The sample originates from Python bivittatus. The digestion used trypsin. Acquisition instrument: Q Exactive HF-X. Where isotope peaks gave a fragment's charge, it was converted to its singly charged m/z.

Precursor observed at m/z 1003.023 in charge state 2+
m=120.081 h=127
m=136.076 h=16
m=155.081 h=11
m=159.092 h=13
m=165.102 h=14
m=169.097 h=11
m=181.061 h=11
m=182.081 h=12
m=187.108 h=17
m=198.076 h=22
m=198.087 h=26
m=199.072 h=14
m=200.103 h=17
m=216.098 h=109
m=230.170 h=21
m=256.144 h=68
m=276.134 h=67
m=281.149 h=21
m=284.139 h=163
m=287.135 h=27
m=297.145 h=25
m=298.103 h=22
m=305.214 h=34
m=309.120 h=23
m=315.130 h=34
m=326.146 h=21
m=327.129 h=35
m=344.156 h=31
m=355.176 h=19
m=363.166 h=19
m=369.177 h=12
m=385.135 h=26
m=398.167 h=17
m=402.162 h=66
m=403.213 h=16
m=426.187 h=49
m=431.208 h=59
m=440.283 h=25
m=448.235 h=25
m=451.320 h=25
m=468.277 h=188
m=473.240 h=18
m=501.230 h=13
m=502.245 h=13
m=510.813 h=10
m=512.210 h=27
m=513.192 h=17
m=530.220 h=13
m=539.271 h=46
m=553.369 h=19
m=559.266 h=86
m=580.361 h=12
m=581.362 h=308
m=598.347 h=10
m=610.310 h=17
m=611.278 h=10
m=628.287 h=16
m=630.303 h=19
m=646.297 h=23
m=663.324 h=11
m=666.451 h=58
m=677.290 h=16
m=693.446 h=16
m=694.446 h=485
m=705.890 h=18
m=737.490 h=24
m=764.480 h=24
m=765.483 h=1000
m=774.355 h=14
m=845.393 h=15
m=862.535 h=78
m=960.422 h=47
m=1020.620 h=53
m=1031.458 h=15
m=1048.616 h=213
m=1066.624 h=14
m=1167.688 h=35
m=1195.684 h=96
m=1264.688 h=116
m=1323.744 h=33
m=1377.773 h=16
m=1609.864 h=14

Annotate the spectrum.
m/z 182.081: y1
m/z 281.149: y2
m/z 468.277: b1
m/z 581.362: b2
m/z 694.446: b3
m/z 765.483: b4
m/z 862.535: b5
m/z 1048.616: b6
m/z 1195.684: b7
m/z 1323.744: b8
m/z 1609.864: b11
m/z 440.283: a1
m/z 553.369: a2
m/z 666.451: a3
m/z 737.490: a4
m/z 1020.620: a6
m/z 1167.688: a7
m/z 169.097: int. AP
m/z 198.087: int. QS-H2O
m/z 200.103: int. QA
m/z 216.098: int. QS
m/z 256.144: int. PW-CO
m/z 276.134: int. FQ
m/z 284.139: int. PW
m/z 287.135: int. SQA
m/z 315.130: int. QAD
m/z 326.146: int. QSQ-H2O
m/z 344.156: int. QSQ
m/z 355.176: int. APW
m/z 363.166: int. FQS
m/z 402.162: int. SQAD
m/z 431.208: int. PWF
m/z 502.245: int. APWF
m/z 559.266: int. PWFQ
m/z 646.297: int. PWFQS
m/z 774.355: int. PWFQSQ
m/z 120.081: imm F
m/z 136.076: imm Y
m/z 159.092: imm W
m/z 305.214: cleaved tag

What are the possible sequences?
- (+304.21)-YLIAPWFQSQADVY (near certain)

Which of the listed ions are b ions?
b1, b2, b3, b4, b5, b6, b7, b8 and b11.